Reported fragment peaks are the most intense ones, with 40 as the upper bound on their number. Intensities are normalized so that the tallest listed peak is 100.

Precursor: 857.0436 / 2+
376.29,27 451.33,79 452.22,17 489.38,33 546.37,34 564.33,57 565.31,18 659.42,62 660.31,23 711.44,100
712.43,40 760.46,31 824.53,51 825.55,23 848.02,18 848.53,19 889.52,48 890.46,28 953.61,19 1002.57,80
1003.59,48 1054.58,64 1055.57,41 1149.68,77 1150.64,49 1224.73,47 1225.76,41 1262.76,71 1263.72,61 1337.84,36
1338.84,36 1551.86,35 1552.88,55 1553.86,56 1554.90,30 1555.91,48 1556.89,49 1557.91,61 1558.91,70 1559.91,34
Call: [+304.2071]-ALGITEIFIK[+304.2071]
Estimated probability: 0.99
Close rivals: none
Modified residues: a TMTpro tag on the N-terminus and a TMTpro tag on K10
Elemental formula: C69[13C]14H139N13[15N]4O20
Error: -0.4 ppm
Bond coverage: 9 of 9
From protein: Neuroserpin (SERPINI1, F6V360)
Protein positions: 309-318
Species: Macaca mulatta
Precursor neutral mass: 1712.073 Da
Residues the ladder does not order: none
Assigned peaks: y1 at 451.33; y2 at 564.33; y3 at 711.44; y4 at 824.53; y5 at 953.61; y6 at 1054.58; y8 at 1224.73; y9 at 1337.84; b1 at 376.29; b2 at 489.38; b3 at 546.37; b4 at 659.42; b5 at 760.46; b6 at 889.52; b7 at 1002.57; b8 at 1149.68; b9 at 1262.76; precursor-H2O^2+ at 848.02; y1 13C at 452.22; y2 13C at 565.31; b4 13C at 660.31; y3 13C at 712.43; y4 13C at 825.55; b6 13C at 890.46; b7 13C at 1003.59; y6 13C at 1055.57; b8 13C at 1150.64; y8 13C at 1225.76; b9 13C at 1263.72; y9 13C at 1338.84

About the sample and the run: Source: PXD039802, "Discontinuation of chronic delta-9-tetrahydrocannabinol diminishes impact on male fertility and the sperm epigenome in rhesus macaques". The specimen is from Macaca mulatta. Sample details: run type: fraction series; material: seminal fluid; mixed conditions: pre-THC, moderate THC, heavy THC and post-discontinuation samples plus pooled reference. Proteins were cut into peptides with trypsin. Which instrument? Orbitrap Fusion. Expect fragment mass errors of up to 0.5 m/z.